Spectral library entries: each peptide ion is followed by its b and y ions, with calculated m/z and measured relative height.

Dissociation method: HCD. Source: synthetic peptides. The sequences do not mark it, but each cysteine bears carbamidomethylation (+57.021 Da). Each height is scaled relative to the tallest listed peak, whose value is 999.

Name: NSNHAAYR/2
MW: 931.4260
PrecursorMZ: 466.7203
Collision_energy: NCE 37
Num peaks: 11
175.12 450 y1
202.08 107 b2
309.16 316 y5^2+
316.13 44 b3
338.18 60 y2
409.22 539 y3
480.26 999 y4
524.22 29 b5
617.32 463 y5
731.36 192 y6
818.39 45 y7

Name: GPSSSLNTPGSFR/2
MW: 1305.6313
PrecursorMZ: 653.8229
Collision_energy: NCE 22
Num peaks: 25
155.08 116 b2
175.12 61 y1
242.11 161 b3
322.19 65 y2
329.15 115 b4
409.22 34 y3
416.18 99 b5
466.24 49 y4
529.26 189 b6
533.27 26 y10^2+
563.29 999 y5
576.79 39 y11^2+
625.31 124 y12^2+
643.30 102 b7
664.34 420 y6
744.35 207 b8
778.38 608 y7
841.41 9 b9
891.47 272 y8
898.43 12 b10
978.50 217 y9
985.46 20 b11
1065.53 160 y10
1132.53 22 b12
1152.56 140 y11

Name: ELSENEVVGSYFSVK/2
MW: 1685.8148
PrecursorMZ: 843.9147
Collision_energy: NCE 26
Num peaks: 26
147.11 70 y1
243.13 115 b2
246.18 39 y2
330.17 51 b3
333.21 151 y3
459.21 31 b4
480.28 110 y4
573.25 44 b5
614.81 23 y11^2+
643.34 100 y5
702.29 105 b6
722.85 55 y13^2+
730.38 113 y6
779.39 12 y14^2+
787.40 980 y7
801.36 87 b7
886.47 999 y8
900.43 59 b8
957.45 7 b9
985.54 519 y9
1044.48 10 b10
1114.58 222 y10
1207.55 11 b11
1228.62 266 y11
1357.66 97 y12
1444.70 227 y13

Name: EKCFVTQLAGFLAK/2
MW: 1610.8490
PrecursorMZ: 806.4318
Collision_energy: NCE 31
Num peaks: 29
147.11 171 y1
218.15 306 y2
258.14 159 b2
331.23 203 y3
418.18 484 b3
478.30 100 y4
535.32 326 y5
565.24 122 b4
567.78 20 b10^2+
606.36 367 y6
641.32 17 b11^2+
664.31 124 b5
677.86 29 y12^2+
719.45 271 y7
733.38 20 b13^2+
741.91 161 y13^2+
765.36 40 b6
847.50 200 y8
893.42 40 b7
948.55 999 y9
1006.50 48 b8
1047.62 490 y10
1077.54 35 b9
1134.56 41 b10
1194.69 441 y11
1281.63 63 b11
1354.72 497 y12
1394.71 26 b12
1465.75 19 b13

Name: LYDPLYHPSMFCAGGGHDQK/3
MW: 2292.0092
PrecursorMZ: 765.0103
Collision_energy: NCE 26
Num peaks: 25
147.11 11 y1
275.17 80 y2
277.15 226 b2
349.66 23 y7^2+
385.18 18 y8^2+
392.18 319 b3
465.20 20 y9^2+
489.23 17 b4
602.32 16 b5
641.30 22 y6
682.82 17 b11^2+
696.30 146 y13^2+
698.32 126 y7
769.36 97 y8
846.36 69 y15^2+
902.44 40 b7
902.90 46 y16^2+
929.39 48 y9
951.42 999 y17^2+
952.42 333 b17^2+
1008.94 729 y18^2+
1009.93 393 b18^2+
1090.47 161 y19^2+
1207.50 16 y11
1391.58 93 y13

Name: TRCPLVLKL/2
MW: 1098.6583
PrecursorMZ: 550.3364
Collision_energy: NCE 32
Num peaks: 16
132.10 35 y1
258.12 11 b4^2+
258.16 30 b2
260.20 393 y2
314.67 69 b5^2+
364.20 53 b6^2+
373.28 61 y3
418.19 73 b3
420.74 14 b7^2+
472.35 20 y4
484.79 13 b8^2+
628.32 325 b5
727.39 929 b6
840.48 999 b7
842.52 13 y7
968.57 34 b8

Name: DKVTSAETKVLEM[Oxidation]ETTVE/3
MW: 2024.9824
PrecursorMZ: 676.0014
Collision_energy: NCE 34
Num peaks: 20
148.06 999 y1
244.13 344 b2
247.13 242 y2
343.20 234 b3
444.25 98 b4
530.29 27 b10^2+
531.28 68 b5
586.83 46 b11^2+
602.31 68 b6
648.32 21 y11^2+
651.35 62 b12^2+
724.87 59 b13^2+
731.36 55 b7
789.39 68 b14^2+
832.40 72 b8
839.91 37 b15^2+
890.44 26 b16^2+
960.50 40 b9
1059.57 34 b10
1172.65 21 b11

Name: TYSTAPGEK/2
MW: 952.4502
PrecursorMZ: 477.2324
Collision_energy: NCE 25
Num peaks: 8
147.11 24 y1
265.12 312 b2
352.15 19 b3
430.23 86 y4
501.27 58 y5
602.31 99 y6
689.35 999 y7
852.41 22 y8

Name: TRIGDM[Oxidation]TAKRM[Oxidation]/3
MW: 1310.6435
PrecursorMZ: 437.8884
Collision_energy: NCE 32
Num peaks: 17
166.05 53 y1
258.16 202 b2
261.15 75 y4^2+
272.15 63 b5^2+
311.67 82 y5^2+
322.15 62 y2
371.24 33 b3
385.19 56 y6^2+
428.26 70 b4
450.25 215 y3
495.76 52 b9^2+
521.29 240 y4
527.75 46 y9^2+
543.29 999 b5
622.33 109 y5
690.32 76 b6
862.41 36 b8